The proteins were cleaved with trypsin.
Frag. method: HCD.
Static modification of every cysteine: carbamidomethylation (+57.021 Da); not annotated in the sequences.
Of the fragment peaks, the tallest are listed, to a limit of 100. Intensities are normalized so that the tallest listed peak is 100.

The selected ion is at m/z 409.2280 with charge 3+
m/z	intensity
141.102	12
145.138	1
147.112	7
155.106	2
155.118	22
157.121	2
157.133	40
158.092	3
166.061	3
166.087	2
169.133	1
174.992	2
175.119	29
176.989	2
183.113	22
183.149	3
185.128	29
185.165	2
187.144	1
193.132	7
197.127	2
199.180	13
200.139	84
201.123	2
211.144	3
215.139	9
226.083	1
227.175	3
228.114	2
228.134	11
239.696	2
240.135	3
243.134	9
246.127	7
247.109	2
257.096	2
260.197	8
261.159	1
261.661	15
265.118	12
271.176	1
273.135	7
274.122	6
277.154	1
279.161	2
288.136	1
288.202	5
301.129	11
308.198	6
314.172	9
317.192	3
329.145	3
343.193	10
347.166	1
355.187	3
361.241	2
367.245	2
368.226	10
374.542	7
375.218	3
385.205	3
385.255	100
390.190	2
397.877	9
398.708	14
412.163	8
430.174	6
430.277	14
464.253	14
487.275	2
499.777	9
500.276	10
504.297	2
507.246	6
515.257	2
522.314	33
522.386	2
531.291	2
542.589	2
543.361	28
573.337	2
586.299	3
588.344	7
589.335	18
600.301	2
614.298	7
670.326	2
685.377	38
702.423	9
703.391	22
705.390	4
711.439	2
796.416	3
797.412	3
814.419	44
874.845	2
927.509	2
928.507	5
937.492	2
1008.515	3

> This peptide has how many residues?
Length: 10 residues.

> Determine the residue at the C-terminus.
R, that is, arginine.

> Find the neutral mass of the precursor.
Using (m/z − 1.00728) × 3, the mass is 1224.662 Da.

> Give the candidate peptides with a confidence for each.
  NIALEYHPLR | near certain, 99%

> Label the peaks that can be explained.
385.26 → y3
200.14 → a2
814.42 → y6
157.13 → internal IA-CO
685.38 → y5
522.31 → y4
175.12 → y1
185.13 → internal IA
261.66 → y4++
464.25 → y7++
398.71 → y6-H2O++
228.13 → b2
301.13 → internal YH
368.23 → y3-NH3
343.19 → y5++
500.28 → y8++ isotope
314.17 → internal ALE
243.13 → internal LE
499.78 → y8++
215.14 → internal LE-CO
412.16 → internal EYH-H2O
193.13 → y3++
273.14 → internal YH-CO
430.17 → internal EYH
288.20 → y2
183.15 → internal PL-CO
796.42 → y6-H2O
211.14 → internal PL
158.09 → y1-NH3
927.51 → y7
367.25 → y3-H2O
271.18 → a3